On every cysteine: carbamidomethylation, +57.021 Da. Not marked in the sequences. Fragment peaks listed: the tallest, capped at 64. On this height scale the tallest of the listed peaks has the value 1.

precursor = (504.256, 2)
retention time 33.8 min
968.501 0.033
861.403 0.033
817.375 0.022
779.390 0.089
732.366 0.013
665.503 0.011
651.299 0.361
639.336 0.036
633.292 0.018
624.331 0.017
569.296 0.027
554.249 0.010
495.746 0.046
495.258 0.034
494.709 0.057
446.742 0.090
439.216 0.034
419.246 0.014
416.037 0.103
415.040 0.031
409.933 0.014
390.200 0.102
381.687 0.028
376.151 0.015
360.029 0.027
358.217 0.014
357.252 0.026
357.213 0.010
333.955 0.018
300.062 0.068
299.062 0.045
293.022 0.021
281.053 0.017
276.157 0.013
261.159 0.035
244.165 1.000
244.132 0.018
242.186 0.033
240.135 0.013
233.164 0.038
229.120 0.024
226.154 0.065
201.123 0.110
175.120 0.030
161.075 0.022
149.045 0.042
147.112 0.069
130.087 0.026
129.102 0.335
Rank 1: DLKPDYEK
Confidence: 99%
Mods: none | Formula: C45H70N10O16 | Bond coverage: 7 of 7 | Residues whose order the peaks leave open: none
Assignments:
968.501 0.033 (?)
861.403 0.033 (b7)
817.375 0.022 (?)
779.390 0.089 (y6)
732.366 0.013 (b6)
665.503 0.011 (?)
651.299 0.361 (y5)
639.336 0.036 (?)
633.292 0.018 (y5-H2O)
624.331 0.017 (?)
569.296 0.027 (b5)
554.249 0.010 (y4)
495.746 0.046 (prec-NH3^2)
495.258 0.034 (prec-H2O^2)
494.709 0.057 (?)
446.742 0.090 (y7^2)
439.216 0.034 (y3)
419.246 0.014 (?)
416.037 0.103 (?)
415.040 0.031 (?)
409.933 0.014 (?)
390.200 0.102 (y6^2)
381.687 0.028 (y6-NH3^2)
376.151 0.015 (internal PDY)
360.029 0.027 (?)
358.217 0.014 (?)
357.252 0.026 (?)
357.213 0.010 (b3)
333.955 0.018 (?)
300.062 0.068 (?)
299.062 0.045 (?)
293.022 0.021 (?)
281.053 0.017 (?)
276.157 0.013 (y2)
261.159 0.035 (?)
244.165 1.000 (?)
244.132 0.018 (?)
242.186 0.033 (?)
240.135 0.013 (?)
233.164 0.038 (?)
229.120 0.024 (b2)
226.154 0.065 (?)
201.123 0.110 (a2)
175.120 0.030 (?)
161.075 0.022 (?)
149.045 0.042 (?)
147.112 0.069 (y1)
130.087 0.026 (y1-NH3)
129.102 0.335 (y1-H2O)

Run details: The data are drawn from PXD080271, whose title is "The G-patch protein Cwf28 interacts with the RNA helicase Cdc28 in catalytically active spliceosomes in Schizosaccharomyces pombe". The analysed material came from Schizosaccharomyces pombe. Recorded for this sample: strain: h- cwf28-TAP::KanMX4; genotype: Cwf28 C-terminally TAP-tagged; material: tandem affinity purification eluate from cells; treatment: bait: Cwf28-TAP; medium: YE + 5S, 32 °C; extract: tandem affinity purification, tryptic digest. Enzyme: trypsin. The instrument was LTQ Orbitrap Elite, and the fragmentation method was HCD.